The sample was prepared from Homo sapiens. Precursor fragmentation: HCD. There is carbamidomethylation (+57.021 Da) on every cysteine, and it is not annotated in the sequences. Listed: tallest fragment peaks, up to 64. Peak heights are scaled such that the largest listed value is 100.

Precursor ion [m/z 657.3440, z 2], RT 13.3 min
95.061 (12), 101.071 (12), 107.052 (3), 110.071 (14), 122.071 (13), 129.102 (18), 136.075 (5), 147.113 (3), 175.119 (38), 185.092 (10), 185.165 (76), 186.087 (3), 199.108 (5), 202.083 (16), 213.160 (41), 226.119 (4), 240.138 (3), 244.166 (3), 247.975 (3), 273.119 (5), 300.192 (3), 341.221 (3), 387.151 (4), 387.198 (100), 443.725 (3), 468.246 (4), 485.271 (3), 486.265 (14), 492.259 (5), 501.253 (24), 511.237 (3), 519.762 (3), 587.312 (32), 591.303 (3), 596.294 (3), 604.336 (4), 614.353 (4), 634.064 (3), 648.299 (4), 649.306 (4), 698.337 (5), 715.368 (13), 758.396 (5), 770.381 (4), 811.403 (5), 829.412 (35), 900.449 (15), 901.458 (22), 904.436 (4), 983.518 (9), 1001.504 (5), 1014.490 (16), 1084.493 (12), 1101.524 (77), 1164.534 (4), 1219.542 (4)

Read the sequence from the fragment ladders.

For the precursor at m/z 657.3440 in charge state 2+, the neutral mass is 1312.673 Da.

Beginning at water plus a proton (19.018), read the y ions from the C-terminus:
y1 175.119: +156.101 = R
y3 387.198: +212.079 = possibly D + P (order not shown)
y4 486.265: +99.067 = V
y5 587.312: +101.047 = T
y6 715.368: +128.056 = Q
y7 829.412: +114.044 = N
y8 900.449: +71.037 = A
y9 1014.490: +114.041 = N
y10 1101.524: +87.034 = S
Interval from the last y ion to the full peptide (MH+): 212.16 = possibly L/I + V (order not shown)

b ions read from the N-terminal end; the starting point is a proton (1.007):
b2 213.160: +212.153 = possibly L/I + V (order not shown)
b3 300.192: +87.032 = S
b5 485.271: +185.079 = possibly A + N, or G + Q (order not shown)

Combined: <212.153>SNANQTV<212.079>R. These steps give only the mass of each gap.

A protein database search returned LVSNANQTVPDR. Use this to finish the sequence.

LV weighs 212.152, for the gap of 212.153.
PD weighs 212.080, for the gap of 212.079.
Calculated mass 1312.674 Da; observed 1312.673 Da.

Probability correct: 99%
Fragment annotation: y3+ 387.20 | y10+ 1101.52 | a2+ 185.17 | b2+ 213.16 | y1+ 175.12 | y7+ 829.41 | y5+ 587.31 | y9+ 1014.49 | int SN 202.08 | y8+ 900.45 | y4+ 486.27 | y6+ 715.37 | y10-NH3+ 1084.49 | immonium Q 101.07 | b8-NH3+ 811.40 | y6-NH3+ 698.34 | y2-NH3+ 273.12 | b5-NH3+ 468.25 | b5+ 485.27 | b3+ 300.19 | int NA 186.09